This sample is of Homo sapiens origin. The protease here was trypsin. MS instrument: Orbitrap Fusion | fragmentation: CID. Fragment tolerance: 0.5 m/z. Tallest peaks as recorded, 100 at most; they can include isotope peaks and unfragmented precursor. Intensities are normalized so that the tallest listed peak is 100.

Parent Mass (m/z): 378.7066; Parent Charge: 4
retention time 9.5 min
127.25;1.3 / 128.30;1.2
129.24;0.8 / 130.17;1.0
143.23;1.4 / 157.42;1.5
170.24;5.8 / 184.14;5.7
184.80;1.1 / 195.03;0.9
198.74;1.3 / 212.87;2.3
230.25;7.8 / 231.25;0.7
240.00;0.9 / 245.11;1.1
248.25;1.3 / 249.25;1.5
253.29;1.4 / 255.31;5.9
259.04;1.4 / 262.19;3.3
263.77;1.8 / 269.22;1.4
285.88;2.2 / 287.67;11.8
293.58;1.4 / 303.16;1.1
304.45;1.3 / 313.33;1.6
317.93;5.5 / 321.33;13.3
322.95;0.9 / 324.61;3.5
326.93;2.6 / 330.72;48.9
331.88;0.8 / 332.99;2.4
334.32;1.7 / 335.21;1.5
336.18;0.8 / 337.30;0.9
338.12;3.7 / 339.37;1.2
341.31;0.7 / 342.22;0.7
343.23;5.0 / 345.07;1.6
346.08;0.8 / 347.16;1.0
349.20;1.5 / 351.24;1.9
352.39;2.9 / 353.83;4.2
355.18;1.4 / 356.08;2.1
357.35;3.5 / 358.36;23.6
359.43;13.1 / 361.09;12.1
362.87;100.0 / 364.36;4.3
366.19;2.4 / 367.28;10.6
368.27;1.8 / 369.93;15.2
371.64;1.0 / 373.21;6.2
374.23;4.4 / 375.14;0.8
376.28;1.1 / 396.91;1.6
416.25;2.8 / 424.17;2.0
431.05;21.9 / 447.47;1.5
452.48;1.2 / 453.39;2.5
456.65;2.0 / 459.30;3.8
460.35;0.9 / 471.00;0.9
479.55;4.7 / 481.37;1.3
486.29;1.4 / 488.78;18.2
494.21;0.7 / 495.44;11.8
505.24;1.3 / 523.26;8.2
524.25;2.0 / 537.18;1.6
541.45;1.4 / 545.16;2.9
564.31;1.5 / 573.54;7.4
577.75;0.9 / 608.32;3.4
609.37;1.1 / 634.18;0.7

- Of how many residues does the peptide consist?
  The peptide has 9 residues.

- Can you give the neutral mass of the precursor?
  That works out to 1510.797 Da: (m/z − 1.00728) × 4.

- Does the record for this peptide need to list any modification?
  Yes, it bears a TMT 6/10/11-plex tag on the N-terminus, oxidation on M8 and a TMT 6/10/11-plex tag on K9.

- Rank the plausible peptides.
  (+229.16)-HGLAHDEM(+15.99)K(+229.16) [99%]

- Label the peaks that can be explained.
  287.67 (b6^3) | 330.72 (b7^3) | 358.36 (y1-H2O) | 367.28 (b1) | 368.27 (b1 iso1) | 373.21 (b5^2) | 431.05 (b6^2) | 495.44 (b7^2) | 523.26 (y2) | 524.25 (y2 iso1) | 573.54 (y8^2) | 608.32 (b4) | 609.37 (b4 iso1)

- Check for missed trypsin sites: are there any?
  None were missed.

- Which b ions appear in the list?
  b1, b4, b5, b6 and b7.

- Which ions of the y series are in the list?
  y2 and y8.

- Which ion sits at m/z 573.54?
  At m/z 573.54 the ion is y8^2, which denotes the last 8 residues (GLAHDEMK), charge 2+.